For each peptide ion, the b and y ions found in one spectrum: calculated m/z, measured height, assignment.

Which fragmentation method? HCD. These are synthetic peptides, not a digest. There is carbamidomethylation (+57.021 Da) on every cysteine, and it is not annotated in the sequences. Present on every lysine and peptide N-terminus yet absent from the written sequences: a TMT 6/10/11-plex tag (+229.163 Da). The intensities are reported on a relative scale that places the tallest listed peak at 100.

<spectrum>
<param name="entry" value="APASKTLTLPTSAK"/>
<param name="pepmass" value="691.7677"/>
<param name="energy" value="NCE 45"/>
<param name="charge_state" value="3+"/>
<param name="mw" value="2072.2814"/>
<productMz>301.207 366.726 376.276 398.260 447.313 457.297 469.297 507.821 534.345 556.329 564.363 614.887 635.393 671.429 732.445 759.487 803.003 838.522 845.529 887.048 913.587 946.577 1014.635 1059.661 1127.719 1160.709 1228.767</productMz>
<rel>81.0 1.0 46.0 6.0 26.0 14.0 13.0 29.0 39.0 12.0 27.0 26.0 26.0 8.0 100.0 4.0 1.0 3.0 15.0 4.0 5.0 9.0 8.0 4.0 4.0 4.0 4.0</rel>
<annotation>"b1" "y5++" "y1" "b2" "y2" "b5++" "b3" "b6++" "y3" "b4" "b7++" "b8++" "y4" "b9++" "y5" "y10++" "y11++" "y12++" "y6" "y13++" "b5" "y7" "b6" "y8" "b7" "y9" "b8"</annotation>
</spectrum>

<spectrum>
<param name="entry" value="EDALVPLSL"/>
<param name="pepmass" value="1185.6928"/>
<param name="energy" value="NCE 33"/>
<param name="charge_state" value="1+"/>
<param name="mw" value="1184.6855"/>
<productMz>359.213 429.271 474.240 528.339 545.277 658.361 757.429 854.482 967.566 1054.598</productMz>
<rel>4.0 5.0 19.0 1.0 32.0 100.0 85.0 2.0 3.0 1.0</rel>
<annotation>"b1" "y4" "b2" "y5" "b3" "b4" "b5" "b6" "b7" "b8"</annotation>
</spectrum>

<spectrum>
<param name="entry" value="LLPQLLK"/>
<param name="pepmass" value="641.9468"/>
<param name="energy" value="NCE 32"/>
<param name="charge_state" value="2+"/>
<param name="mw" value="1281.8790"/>
<productMz>343.254 376.276 414.281 456.338 470.823 489.360 553.391 602.444 681.450 730.502 794.534 827.555 907.618 940.639</productMz>
<rel>45.0 17.0 6.0 78.0 5.0 10.0 1.0 8.0 5.0 4.0 7.0 100.0 7.0 22.0</rel>
<annotation>"b1" "y1" "y5++" "b2" "y6++" "y2" "b3" "y3" "b4" "y4" "b5" "y5" "b6" "y6"</annotation>
</spectrum>

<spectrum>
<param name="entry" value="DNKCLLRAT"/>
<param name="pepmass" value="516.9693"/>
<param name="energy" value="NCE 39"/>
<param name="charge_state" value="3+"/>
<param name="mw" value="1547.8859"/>
<productMz>120.066 191.103 345.197 347.204 408.753 459.240 460.288 488.768 545.310 601.852 602.855 733.403</productMz>
<rel>21.1 7.9 60.5 7.9 71.0 7.9 13.2 100.0 79.0 44.7 55.3 7.9</rel>
<annotation>"y1" "y2" "b1" "y3" "b3++" "b2" "y4" "b4++" "b5++" "b6++" "y8++" "y6"</annotation>
</spectrum>

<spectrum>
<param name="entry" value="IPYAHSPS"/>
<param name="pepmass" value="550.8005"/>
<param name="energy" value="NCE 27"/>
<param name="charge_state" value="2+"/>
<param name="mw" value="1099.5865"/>
<productMz>203.103 290.135 343.254 406.237 427.194 449.753 498.279 603.370 674.407 758.347 811.466 898.498</productMz>
<rel>47.0 18.0 15.0 42.0 4.0 100.0 8.0 2.0 22.0 3.0 15.0 26.0</rel>
<annotation>"y2" "y3" "b1" "b5++" "y4" "b6++" "b7++" "b3" "b4" "y7" "b5" "b6"</annotation>
</spectrum>